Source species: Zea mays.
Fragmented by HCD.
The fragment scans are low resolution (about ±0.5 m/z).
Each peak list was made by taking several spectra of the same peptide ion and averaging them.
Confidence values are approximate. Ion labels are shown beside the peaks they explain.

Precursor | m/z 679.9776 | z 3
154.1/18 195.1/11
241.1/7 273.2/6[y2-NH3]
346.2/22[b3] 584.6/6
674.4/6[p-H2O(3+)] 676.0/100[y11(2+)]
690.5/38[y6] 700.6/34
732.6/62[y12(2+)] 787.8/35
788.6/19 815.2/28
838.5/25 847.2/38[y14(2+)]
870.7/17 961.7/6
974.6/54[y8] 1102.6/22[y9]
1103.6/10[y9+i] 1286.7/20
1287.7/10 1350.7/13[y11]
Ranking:
1. SEETQITM(ox)QHFESAIDR (90%)
Mods: oxidation on M8 | Matched intensity: 61% | Order not fixed by the main ion series: S1-E3, T4-Q5, T7-M8, H10-F11, E12-R17